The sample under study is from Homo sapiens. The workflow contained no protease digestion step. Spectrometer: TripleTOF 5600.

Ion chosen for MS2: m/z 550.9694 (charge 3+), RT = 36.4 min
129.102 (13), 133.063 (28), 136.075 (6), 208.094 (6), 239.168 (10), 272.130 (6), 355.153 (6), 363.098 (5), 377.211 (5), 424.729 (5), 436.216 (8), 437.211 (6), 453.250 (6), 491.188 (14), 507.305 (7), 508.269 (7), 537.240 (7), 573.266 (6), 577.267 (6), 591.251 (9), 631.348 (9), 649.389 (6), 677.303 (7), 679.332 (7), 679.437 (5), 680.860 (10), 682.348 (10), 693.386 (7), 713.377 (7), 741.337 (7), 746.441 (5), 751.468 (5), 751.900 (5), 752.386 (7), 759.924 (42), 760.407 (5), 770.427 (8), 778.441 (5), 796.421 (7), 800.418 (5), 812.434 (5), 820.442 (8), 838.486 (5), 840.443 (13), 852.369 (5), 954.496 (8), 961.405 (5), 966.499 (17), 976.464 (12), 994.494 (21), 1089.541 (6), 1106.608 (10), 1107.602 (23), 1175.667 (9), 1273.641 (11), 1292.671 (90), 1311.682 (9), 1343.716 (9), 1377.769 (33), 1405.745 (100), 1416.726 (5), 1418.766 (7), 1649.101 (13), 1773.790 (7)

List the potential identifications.
(pyro)-QVKNFVASHIANILN
ID confidence: 0.99
Runners-up: none close

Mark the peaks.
{"133.063": "y_1 +N", "453.250": "b_4", "770.427": "b_7 +FVA", "994.494": "b_9 +SH", "1107.602": "b_10 +I", "1292.671": "b_12 +AN", "1405.745": "b_13 +I", "759.924": "b_14²⁺ +L", "436.216": "b_4-NH3", "682.348": "b_6-NH3", "752.386": "b_7-H2O", "377.211": "b_7-NH3²⁺", "840.443": "b_8-NH3", "976.464": "b_9-H2O", "1089.541": "b_10-H2O", "1377.769": "a_13"}

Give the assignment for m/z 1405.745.
The peak at m/z 1405.745 comes from b_13, that is, the first 13 residues (QVKNFVASHIANI), charge 1+.

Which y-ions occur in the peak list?
y1.

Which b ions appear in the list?
b4, b7, b9, b10, b12, b13 and b14.